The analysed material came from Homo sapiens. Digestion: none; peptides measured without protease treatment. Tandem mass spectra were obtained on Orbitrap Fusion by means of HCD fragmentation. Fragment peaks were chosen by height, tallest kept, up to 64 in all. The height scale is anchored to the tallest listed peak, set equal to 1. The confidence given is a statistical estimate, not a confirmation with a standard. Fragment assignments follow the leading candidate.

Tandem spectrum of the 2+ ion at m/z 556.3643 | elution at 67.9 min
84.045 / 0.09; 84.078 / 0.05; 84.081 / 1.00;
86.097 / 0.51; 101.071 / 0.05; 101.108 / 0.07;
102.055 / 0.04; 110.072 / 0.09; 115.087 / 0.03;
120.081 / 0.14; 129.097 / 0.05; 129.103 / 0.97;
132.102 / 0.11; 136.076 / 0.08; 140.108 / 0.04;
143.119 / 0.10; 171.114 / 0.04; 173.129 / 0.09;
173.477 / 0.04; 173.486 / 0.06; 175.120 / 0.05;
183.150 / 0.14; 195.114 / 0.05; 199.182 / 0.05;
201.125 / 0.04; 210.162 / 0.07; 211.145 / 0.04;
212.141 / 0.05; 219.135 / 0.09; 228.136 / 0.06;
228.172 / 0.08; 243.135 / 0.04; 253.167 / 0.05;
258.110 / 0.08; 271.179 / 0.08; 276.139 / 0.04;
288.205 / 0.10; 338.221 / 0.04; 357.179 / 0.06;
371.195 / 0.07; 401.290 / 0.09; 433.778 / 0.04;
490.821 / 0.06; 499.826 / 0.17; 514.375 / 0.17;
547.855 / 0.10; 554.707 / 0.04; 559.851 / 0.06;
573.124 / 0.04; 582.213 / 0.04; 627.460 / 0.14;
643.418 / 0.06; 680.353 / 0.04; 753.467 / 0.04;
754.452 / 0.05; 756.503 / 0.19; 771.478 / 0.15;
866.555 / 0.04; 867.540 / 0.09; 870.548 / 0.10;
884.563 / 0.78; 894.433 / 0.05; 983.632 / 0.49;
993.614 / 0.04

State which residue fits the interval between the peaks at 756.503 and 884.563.
The spacing comes out at 128.060. That corresponds to glutamine (Q), residue mass 128.059.

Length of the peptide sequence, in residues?
The peptide has 9 residues.

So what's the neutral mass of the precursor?
Applying (m/z − 1.00728) × 2 yields 1110.714 Da.

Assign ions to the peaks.
132.10  y1
288.21  y2
401.29  y3
514.38  y4
627.46  y5
756.50  y6
884.56  y7
983.63  y8
228.17  b2
490.82  b8^2+
271.18  y2-NH3
866.56  y7-H2O
867.54  y7-NH3
433.78  y7-H2O^2+
210.16  b2-H2O
211.15  b2-NH3
338.22  b3-H2O
101.11  a1
547.86  parent-NH3^2+
228.14  VQ internal
243.14  EL internal
258.11  QE internal
357.18  VQE internal
371.20  QEL internal
84.05  imm. E-H2O
84.08  imm. K-NH3
86.10  imm. L/I
101.07  imm. Q
102.06  imm. E

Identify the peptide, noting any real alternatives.
KVQELLLRL
Probability: 0.99
Also possible: none

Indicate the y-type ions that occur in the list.
y1, y2, y3, y4, y5, y6, y7 and y8.

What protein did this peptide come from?
Sterile alpha motif domain-containing protein 9 (SAMD9, Q5K651), residues 1522 to 1530.

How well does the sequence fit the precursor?
The theoretical m/z is 556.3635, which gives an error of +1.4 ppm.